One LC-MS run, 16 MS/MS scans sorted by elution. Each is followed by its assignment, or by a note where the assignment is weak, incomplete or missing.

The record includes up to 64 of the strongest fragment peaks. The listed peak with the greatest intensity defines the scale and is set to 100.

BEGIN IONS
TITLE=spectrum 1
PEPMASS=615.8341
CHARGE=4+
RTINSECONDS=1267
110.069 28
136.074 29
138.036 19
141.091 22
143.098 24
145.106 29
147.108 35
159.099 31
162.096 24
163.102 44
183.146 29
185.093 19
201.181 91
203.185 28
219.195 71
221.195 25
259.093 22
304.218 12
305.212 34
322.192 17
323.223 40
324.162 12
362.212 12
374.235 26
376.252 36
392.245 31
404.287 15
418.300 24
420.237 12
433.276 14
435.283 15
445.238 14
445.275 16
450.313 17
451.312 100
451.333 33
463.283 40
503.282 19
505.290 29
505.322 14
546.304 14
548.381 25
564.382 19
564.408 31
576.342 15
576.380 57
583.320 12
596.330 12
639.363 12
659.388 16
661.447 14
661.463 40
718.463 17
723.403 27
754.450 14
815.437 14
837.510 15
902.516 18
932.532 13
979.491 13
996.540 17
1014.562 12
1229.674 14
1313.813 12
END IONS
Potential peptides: {"(+304.21)-SAIM(+15.99)TTATTLDNSN(+0.98)GPIK(+304.21)": "60%", "(+304.21)-SAIM(+15.99)TTATTLDN(+0.98)SNGPIK(+304.21)": "15%", "(+304.21)-SAIM(+15.99)TTATTLDNSNGPIK(+304.21) with an M+1 precursor": "10%"}
A deamidated peptide is hard to tell from a heavier isotope of the unmodified one.
Fragment assignments for the leading candidate: y1 = 451.312, y2 = 564.408, y3 = 661.463, y4 = 718.463, b1 = 392.245, b2 = 463.283, b4 = 723.403, b7 = 996.540, y6-H2O = 902.516, b2-H2O = 445.275, b7-CH4SO = 932.532, a2 = 435.283, a3 = 548.381, intact tag = 305.212

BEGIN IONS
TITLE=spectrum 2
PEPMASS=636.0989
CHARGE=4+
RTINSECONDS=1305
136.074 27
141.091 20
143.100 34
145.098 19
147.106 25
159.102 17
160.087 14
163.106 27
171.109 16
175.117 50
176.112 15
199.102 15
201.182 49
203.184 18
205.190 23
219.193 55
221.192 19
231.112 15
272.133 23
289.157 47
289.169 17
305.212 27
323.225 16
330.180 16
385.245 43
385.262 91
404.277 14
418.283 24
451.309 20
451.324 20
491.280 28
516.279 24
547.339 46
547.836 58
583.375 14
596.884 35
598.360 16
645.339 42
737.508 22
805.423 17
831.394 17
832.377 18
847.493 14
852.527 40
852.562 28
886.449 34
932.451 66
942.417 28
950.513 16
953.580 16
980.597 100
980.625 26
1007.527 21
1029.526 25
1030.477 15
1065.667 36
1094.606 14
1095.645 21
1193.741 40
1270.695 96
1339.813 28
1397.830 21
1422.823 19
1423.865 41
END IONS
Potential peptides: {"(+304.21)-K(+304.21)NEIVFTAPTGEEIN(+0.98)NR": "35%", "(+304.21)-K(+304.21)NEIVFTAPTGEEINNR with an M+1 precursor": "20%", "other": "45%"}
Fragment assignments for the leading candidate: y1 = 175.117, y2 = 289.157, y7 = 832.377, y9 = 1030.477, b1 = 737.508, b3 = 980.597, b4²⁺ = 547.339, b5²⁺ = 596.884, b6 = 1339.813, y2-NH3 = 272.133, intact tag = 305.212

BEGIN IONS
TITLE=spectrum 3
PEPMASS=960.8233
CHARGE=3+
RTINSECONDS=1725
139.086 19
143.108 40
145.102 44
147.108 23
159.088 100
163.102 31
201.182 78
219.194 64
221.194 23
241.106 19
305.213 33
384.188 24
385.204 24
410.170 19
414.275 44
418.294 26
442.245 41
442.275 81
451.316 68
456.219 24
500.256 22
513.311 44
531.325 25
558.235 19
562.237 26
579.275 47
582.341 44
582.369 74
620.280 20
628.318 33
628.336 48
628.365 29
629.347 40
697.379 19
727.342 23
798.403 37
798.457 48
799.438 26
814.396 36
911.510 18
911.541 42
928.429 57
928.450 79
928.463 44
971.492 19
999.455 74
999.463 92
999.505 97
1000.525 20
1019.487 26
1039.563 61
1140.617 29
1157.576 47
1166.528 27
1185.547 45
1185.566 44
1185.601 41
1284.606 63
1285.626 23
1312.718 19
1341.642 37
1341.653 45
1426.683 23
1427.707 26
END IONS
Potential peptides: {"(+304.21)-HAN(+0.98)GENAWVGIDGNTGAITDMK(+304.21)": "95%"}
Fragment assignments: y1 = 451.316, y2 = 582.369, y3 = 697.379, y5 = 911.510, y7 = 1039.563, y8 = 1140.617, b1 = 442.275, b2 = 513.311, b3 = 628.336, b5 = 814.396, b6 = 928.450, b7 = 999.463, b8 = 1185.566, b9 = 1284.606, b10 = 1341.653, b6-NH3²⁺ = 456.219, a1 = 414.275, int(VGID) = 385.204, intact tag = 305.213

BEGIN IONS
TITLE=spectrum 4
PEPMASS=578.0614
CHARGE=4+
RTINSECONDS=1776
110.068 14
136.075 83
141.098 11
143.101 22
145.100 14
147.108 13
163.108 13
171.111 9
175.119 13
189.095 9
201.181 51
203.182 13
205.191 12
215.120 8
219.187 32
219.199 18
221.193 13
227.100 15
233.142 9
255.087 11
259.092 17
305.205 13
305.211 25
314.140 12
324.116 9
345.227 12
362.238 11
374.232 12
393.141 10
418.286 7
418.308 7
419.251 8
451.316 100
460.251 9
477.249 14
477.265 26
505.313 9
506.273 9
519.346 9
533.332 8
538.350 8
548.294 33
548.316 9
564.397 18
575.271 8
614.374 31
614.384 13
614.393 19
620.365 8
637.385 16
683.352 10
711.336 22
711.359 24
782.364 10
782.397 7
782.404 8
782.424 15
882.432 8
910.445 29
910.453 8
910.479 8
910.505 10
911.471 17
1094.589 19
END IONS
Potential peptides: {"(+304.21)-GN(+0.98)AYAQIAIGTDDVYK(+304.21) with an M+1 precursor": "70%", "other": "30%"}
Fragment assignments: y1 = 451.316, y2 = 614.384, b1 = 362.238, b2 = 477.265, b3 = 548.294, b4 = 711.359, b5 = 782.397, b6 = 910.453, b8 = 1094.589, Imm-Y = 136.075, intact tag = 305.211

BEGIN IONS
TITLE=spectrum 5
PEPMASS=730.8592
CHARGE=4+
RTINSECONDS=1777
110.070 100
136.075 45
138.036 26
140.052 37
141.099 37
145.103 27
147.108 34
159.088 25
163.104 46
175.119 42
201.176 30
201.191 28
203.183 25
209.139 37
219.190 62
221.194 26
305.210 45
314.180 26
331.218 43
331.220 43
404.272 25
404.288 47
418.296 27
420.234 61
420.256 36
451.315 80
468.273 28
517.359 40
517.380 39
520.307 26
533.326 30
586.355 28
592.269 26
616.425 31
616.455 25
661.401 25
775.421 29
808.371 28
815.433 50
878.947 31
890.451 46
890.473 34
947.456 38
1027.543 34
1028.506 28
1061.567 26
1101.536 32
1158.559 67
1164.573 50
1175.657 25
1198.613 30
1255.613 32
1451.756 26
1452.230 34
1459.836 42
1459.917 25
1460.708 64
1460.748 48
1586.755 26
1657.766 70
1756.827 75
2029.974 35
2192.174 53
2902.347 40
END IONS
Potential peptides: {"(+304.21)-DLQNN(+0.98)HHVAEIADYAVSEYN(+0.98)RR": "90%", "(+304.21)-DLQN(+0.98)NHHVAEIADYAVSEYN(+0.98)RR": "10%"}
The site of the modification is ambiguous.
Fragment assignments for the leading candidate: y1 = 175.119, y2 = 331.220, y9 = 1158.559, y13 = 1586.755, y14 = 1657.766, y15 = 1756.827, y16²⁺ = 947.456, b1 = 420.234, b2 = 533.326, b4 = 775.421, b5 = 890.451, b7 = 1164.573, y6-NH3 = 808.371, b12-H2O²⁺ = 815.433, p²⁺ = 1460.708, Imm-H = 110.070, Imm-Y = 136.075, intact tag = 305.210

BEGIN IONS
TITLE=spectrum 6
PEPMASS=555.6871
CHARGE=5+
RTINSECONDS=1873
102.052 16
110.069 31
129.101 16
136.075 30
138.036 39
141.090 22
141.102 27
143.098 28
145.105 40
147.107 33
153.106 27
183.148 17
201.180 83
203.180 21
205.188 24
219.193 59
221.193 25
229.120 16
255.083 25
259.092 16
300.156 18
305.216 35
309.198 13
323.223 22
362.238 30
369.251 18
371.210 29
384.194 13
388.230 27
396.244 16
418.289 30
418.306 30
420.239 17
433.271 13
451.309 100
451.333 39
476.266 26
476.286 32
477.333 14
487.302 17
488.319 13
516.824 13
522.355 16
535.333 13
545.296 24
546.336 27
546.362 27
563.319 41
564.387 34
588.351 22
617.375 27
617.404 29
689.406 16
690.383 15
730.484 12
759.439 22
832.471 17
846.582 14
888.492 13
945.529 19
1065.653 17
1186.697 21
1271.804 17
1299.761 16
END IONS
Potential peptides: {"(+304.21)-GNSPVEGVVTLTQDDN(+0.98)GPTTVNVR": "75%", "(+304.21)-GNSPVEGVVTLTQDDNGPTTVNVR with an M+1 precursor": "10%", "(+304.21)-GNSPVEGVVTLTQ(+0.98)DDNGPTTVNVR": "5%"}
A deamidated peptide is hard to tell from a heavier isotope of the unmodified one.
Fragment assignments for the leading candidate: y3 = 388.230, y4 = 487.302, y5 = 588.351, y6 = 689.406, b1 = 362.238, b2 = 476.286, b3 = 563.319, b5 = 759.439, b6 = 888.492, y3-NH3 = 371.210, b3-H2O = 545.296, intact tag = 305.216

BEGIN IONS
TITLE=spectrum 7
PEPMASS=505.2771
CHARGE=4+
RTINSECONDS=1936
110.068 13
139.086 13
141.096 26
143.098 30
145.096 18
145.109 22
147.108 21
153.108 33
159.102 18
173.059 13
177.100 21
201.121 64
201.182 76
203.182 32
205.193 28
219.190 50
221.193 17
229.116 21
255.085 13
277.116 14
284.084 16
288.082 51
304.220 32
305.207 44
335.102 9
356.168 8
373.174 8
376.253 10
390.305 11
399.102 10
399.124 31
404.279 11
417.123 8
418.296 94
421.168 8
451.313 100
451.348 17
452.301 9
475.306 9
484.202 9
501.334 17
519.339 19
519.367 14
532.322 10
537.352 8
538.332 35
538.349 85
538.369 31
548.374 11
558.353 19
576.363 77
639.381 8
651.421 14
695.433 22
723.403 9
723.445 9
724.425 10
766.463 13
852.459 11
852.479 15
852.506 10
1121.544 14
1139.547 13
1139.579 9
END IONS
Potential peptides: {"(+304.21)-LTGFEN(+0.98)GDIDLSK(+304.21)": "95%"}
Fragment assignments: y1 = 451.313, y2 = 538.349, y3 = 651.421, y4 = 766.463, b1 = 418.296, b2 = 519.339, b3 = 576.363, b4 = 723.445, b5 = 852.479, b8 = 1139.547, b2-H2O = 501.334, b3-H2O = 558.353, b8-H2O = 1121.544, a1 = 390.305, a3 = 548.374, a4 = 695.433, int(N(+0.98)GD) = 288.082, int(EN(+0.98)GD) = 417.123

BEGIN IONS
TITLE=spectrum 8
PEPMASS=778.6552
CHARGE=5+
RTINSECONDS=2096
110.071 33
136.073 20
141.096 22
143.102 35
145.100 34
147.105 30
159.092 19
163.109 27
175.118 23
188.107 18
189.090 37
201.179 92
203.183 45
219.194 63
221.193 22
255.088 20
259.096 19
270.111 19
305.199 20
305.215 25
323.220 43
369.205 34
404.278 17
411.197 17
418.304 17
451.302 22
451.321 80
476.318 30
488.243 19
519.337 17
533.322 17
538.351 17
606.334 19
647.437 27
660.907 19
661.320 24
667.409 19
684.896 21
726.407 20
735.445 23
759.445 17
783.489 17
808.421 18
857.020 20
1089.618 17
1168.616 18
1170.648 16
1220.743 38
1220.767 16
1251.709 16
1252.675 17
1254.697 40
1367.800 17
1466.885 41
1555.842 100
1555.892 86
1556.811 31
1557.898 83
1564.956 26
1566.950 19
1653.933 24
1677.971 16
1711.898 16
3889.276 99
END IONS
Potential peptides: {"(+304.21)-TLK(+304.21)PGDVFVFPQGQLHFQVNSGK(+304.21)K(+304.21) with an M+1 precursor": "30%", "(+304.21)-TLK(+304.21)PGDVFVFPQGQLHFQVN(+0.98)SGK(+304.21)K(+304.21)": "25%", "(+304.21)-TLK(+304.21)PGDVFVFPQGQLHFQ(+0.98)VNSGK(+304.21)K(+304.21)": "10%", "(+304.21)-TLK(+304.21)PGDVFVFPQGQ(+0.98)LHFQVNSGK(+304.21)K(+304.21)": "5%", "other": "30%"}
Fragment assignments for the leading candidate: y1 = 451.321, b2 = 519.337, b3²⁺ = 476.318, b6 = 1220.743, b8 = 1466.885, b9²⁺ = 783.489, b10²⁺ = 857.020, b17-H2O²⁺ = 1251.709, Imm-H = 110.071, intact tag = 305.215

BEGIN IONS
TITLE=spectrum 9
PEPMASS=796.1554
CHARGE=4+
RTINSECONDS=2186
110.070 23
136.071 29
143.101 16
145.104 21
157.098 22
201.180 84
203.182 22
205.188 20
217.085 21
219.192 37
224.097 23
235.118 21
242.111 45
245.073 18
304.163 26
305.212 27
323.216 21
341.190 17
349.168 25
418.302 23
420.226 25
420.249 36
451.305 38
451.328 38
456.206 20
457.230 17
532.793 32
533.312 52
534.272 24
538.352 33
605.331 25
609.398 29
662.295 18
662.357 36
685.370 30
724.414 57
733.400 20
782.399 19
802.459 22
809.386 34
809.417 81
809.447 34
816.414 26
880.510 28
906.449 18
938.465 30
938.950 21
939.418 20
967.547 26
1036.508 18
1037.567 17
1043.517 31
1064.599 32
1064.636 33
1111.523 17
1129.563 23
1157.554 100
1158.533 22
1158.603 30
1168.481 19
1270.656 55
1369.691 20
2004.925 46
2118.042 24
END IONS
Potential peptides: {"(+304.21)-N(+0.98)NAGFPHNIVFDEDEIPSGVDASK(+304.21)": "90%", "(+304.21)-NN(+0.98)AGFPHNIVFDEDEIPSGVDASK(+304.21)": "5%"}
The site of the modification is ambiguous.
Fragment assignments for the leading candidate: y1 = 451.328, y2 = 538.352, y3 = 609.398, y4 = 724.414, y6 = 880.510, y7 = 967.547, y8 = 1064.599, y8²⁺ = 532.793, b1 = 420.249, b3 = 605.331, b4 = 662.357, b5 = 809.417, b6 = 906.449, b7 = 1043.517, b8 = 1157.554, b9 = 1270.656, b10 = 1369.691, b10²⁺ = 685.370, b12²⁺ = 816.414, b14²⁺ = 938.465, b15 = 2004.925, b16 = 2118.042, y18-H2O²⁺ = 1129.563, Imm-H = 110.070, intact tag = 305.212

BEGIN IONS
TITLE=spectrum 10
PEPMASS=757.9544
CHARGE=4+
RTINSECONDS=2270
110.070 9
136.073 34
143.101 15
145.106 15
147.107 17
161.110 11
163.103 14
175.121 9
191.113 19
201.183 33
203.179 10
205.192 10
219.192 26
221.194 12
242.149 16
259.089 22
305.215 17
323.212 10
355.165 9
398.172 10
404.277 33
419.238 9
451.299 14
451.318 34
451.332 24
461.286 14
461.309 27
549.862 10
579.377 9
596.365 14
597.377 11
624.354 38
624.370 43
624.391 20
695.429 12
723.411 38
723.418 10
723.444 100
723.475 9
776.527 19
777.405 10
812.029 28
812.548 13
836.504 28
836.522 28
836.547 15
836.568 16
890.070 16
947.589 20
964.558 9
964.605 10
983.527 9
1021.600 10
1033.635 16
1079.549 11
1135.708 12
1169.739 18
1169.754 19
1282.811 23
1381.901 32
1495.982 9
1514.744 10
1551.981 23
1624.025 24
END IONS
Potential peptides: {"(+304.21)-VGYVIQGNN(+0.98)GVAGIVLANTK(+304.21)K(+304.21)": "85%", "(+304.21)-VGYVIQGNNGVAGIVLANTK(+304.21)K(+304.21) with an M+1 precursor": "5%"}
A deamidated peptide is hard to tell from a heavier isotope of the unmodified one.
Fragment assignments for the leading candidate: y1 = 451.318, y4²⁺ = 549.862, y5 = 1169.739, y6 = 1282.811, y7 = 1381.901, y9 = 1551.981, y10²⁺ = 812.029, y12²⁺ = 890.070, y13²⁺ = 947.589, b1 = 404.277, b2 = 461.309, b3 = 624.370, b4 = 723.444, b5 = 836.522, b6 = 964.558, b7 = 1021.600, a3 = 596.365, int(IQ) = 242.149, Imm-Y = 136.073, intact tag = 305.215

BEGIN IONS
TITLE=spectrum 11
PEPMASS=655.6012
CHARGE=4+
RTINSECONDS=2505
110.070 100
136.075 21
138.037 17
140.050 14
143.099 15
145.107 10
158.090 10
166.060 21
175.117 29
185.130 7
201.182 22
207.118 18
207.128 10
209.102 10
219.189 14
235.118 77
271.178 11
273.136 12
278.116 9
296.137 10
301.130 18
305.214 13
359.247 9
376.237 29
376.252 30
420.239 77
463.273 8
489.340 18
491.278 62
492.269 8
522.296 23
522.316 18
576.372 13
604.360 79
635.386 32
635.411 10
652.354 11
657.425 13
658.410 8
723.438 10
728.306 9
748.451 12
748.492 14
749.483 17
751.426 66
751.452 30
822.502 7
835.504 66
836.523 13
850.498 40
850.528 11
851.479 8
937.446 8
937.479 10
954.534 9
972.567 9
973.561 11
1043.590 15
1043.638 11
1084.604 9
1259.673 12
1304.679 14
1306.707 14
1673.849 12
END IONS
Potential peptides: {"(+304.21)-N(+0.98)ALFVPHYNTNAHSIIYALR": "85%", "other": "15%"}
Fragment assignments: y1 = 175.117, y3 = 359.247, y4 = 522.296, y5 = 635.386, y7 = 835.504, y8 = 972.567, y9 = 1043.590, b1 = 420.239, b2 = 491.278, b3 = 604.360, b4 = 751.426, b5 = 850.498, b7 = 1084.604, y1-NH3 = 158.090, y2-NH3 = 271.178, y8-H2O = 954.534, a2 = 463.273, a3 = 576.372, a4 = 723.438, a5 = 822.502, int(AL) = 185.130, int(AH) = 209.102, int(PH) = 235.118, int(HY-CO) = 273.136, int(YN) = 278.116, int(AHS) = 296.137, int(HY) = 301.130, Imm-H = 110.070, Imm-Y = 136.075, intact tag = 305.214

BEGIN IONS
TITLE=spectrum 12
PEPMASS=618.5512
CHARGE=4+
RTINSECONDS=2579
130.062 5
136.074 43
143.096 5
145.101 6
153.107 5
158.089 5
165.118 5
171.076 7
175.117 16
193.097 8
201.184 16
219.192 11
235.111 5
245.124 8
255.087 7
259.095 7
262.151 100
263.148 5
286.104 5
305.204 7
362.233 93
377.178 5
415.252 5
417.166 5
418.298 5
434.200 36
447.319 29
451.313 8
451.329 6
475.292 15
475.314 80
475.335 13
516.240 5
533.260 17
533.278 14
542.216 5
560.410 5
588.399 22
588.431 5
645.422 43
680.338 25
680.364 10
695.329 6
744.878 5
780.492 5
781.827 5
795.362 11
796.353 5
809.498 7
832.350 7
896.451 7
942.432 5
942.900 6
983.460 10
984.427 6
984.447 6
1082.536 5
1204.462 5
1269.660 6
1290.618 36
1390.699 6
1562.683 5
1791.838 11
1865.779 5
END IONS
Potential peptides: {"(+304.21)-GILGYTEDDVVSTDFVGDSR with a sodium ion in place of a proton (+21.982 Da); the site is not settled": "90%"}
Fragment assignments: y1 = 175.117, y2 = 262.151, y3 = 377.178, y4 = 434.200, y5 = 533.260, y6 = 680.338, y7 = 795.362, y9 = 983.460, y14 = 1562.683, y14²⁺ = 781.827, y15²⁺ = 832.350, b1 = 362.233, b2 = 475.314, b3 = 588.399, b4 = 645.422, b9 = 1290.618, b14 = 1791.838, y2-NH3 = 245.124, y4-NH3 = 417.166, y5-NH3 = 516.240, y17-H2O = 1865.779, a2 = 447.319, a3 = 560.410, Imm-Y = 136.074

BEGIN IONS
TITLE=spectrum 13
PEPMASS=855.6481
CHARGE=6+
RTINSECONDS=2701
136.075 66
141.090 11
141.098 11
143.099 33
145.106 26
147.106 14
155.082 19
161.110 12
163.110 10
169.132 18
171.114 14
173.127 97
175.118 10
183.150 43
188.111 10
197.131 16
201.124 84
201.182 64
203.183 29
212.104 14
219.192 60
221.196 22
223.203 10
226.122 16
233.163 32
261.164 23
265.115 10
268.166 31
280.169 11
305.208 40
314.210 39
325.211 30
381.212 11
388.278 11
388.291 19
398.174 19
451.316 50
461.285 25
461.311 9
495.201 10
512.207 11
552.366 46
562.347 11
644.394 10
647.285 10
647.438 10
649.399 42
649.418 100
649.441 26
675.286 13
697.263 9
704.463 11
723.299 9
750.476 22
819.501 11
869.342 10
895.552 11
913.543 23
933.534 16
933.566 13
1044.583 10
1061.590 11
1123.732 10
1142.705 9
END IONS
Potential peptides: {"TVLFLQNDGTLK(+304.21)PVAIELSK(+304.21)PNPQGDNYGPISTVYTPTK(+304.21)": "60%", "other": "40%"}
Fragment assignments: y1 = 451.316, y2 = 552.366, y3 = 649.418, y3²⁺ = 325.211, y4 = 750.476, y5 = 913.543, b2 = 201.124, b3 = 314.210, a2 = 173.127, int(PVA) = 268.166, int(PQGDN) = 512.207, int(TLK(+304.21)) = 647.438, int(GTLK(+304.21)) = 704.463, Imm-Y = 136.075

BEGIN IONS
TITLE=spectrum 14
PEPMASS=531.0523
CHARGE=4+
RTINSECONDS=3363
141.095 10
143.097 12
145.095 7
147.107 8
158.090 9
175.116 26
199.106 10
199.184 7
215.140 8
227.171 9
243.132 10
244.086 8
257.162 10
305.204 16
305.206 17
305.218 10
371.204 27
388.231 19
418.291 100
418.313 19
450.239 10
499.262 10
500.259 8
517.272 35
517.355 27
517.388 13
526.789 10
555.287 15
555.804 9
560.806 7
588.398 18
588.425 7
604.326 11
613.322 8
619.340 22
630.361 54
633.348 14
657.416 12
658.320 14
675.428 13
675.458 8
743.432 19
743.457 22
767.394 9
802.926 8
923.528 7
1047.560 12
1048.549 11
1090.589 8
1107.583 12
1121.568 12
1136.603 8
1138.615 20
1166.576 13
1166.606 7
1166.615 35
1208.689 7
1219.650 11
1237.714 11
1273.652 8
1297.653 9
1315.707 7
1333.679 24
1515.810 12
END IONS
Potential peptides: {"(+304.21)-LVASLPEGGVLLLENVR and a calcium ion in place of two protons (+37.947 Da), position not fixed by the fragments": "90%"}
Fragment assignments: y1 = 175.116, y3 = 388.231, y4 = 517.272, y5 = 630.361, y6 = 743.432, y12 = 1333.679, y14²⁺ = 767.394, y15²⁺ = 802.926, b1 = 418.291, b2 = 517.355, b3 = 588.398, b4 = 675.428, b9 = 1166.606, y1-NH3 = 158.090, y2-NH3 = 257.162, y3-NH3 = 371.204, y4-H2O = 499.262, y5-NH3 = 613.322, y12-H2O²⁺ = 658.320, y14-H2O = 1515.810, b4-H2O = 657.416, p-NH3⁴⁺ = 526.789, int(LL) = 227.171, int(LE) = 243.132

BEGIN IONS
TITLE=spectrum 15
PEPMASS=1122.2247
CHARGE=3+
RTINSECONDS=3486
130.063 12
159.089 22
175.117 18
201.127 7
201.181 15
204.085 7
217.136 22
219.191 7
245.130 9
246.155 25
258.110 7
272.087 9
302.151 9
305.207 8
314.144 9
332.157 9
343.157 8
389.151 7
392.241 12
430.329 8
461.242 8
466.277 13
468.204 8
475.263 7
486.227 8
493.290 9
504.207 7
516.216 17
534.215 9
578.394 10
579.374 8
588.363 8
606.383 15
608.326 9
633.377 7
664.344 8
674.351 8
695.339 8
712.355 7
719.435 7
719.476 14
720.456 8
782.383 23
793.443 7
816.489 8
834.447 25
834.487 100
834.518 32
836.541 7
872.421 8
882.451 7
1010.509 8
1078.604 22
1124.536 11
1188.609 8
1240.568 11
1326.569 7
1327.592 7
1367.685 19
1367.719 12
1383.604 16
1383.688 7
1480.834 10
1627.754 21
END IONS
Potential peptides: {"(+304.21)-STLLDPFSSDIWAPFGSN(+0.98)NEVSSFTNAR": "80%", "(+304.21)-STLLDPFSSDIWAPFGSNNEVSSFTNAR with an M+1 precursor": "10%", "(+304.21)-STLLDPFSSDIWAPFGSNN(+0.98)EVSSFTNAR": "5%"}
Fragment assignments for the leading candidate: y1 = 175.117, y2 = 246.155, y4 = 461.242, y5 = 608.326, y6 = 695.339, y7 = 782.383, y9 = 1010.509, y10 = 1124.536, y12 = 1326.569, y13 = 1383.604, y15 = 1627.754, b1 = 392.241, b2 = 493.290, b3 = 606.383, b5 = 834.487, b7 = 1078.604, b10 = 1367.685, b3-H2O = 588.363, b5-H2O = 816.489, int(PFG) = 302.151, int(PFS) = 332.157, int(NEV) = 343.157, int(PFGSN(+0.98)) = 504.207, int(PFSSD) = 534.215, Imm-W = 159.089

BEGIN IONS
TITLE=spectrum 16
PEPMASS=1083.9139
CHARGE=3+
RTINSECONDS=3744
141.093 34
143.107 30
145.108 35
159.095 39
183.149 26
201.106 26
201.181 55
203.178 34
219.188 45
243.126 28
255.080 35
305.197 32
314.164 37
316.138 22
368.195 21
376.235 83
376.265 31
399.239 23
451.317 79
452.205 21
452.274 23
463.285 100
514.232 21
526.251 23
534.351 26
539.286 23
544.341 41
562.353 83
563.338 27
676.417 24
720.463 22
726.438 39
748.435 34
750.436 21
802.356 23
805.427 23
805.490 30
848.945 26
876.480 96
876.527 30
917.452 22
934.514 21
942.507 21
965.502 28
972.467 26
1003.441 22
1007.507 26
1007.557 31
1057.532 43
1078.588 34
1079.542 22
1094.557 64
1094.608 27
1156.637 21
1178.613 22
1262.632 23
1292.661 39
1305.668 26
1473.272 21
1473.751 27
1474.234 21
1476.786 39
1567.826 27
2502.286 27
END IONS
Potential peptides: {"(+304.21)-ASVWGAMSPIIQEVALNVDSEFQK(+304.21) with a sodium ion in place of a proton (+21.982 Da) (unlocalised)": "90%"}
Fragment assignments: y1 = 451.317, y3 = 726.438, y5 = 942.507, y6 = 1079.542, y7 = 1178.613, y8 = 1292.661, y10 = 1476.786, y16²⁺ = 1078.588, y20 = 2502.286, b2 = 463.285, b3 = 562.353, b4 = 748.435, b6 = 876.480, b8 = 1094.557, b3-H2O = 544.341, a3 = 534.351, Imm-W = 159.095

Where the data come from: The origin of the sample is Arachis hypogaea. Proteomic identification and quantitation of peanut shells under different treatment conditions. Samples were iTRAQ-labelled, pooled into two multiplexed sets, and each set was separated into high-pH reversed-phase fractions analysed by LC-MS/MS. Experimental condition: run type: fraction series; material: shell; extract: high-pH reversed-phase peptide fraction; itraq channels: mixed treatment conditions. The digest was prepared with trypsin. Note that the instrument was TripleTOF 5600.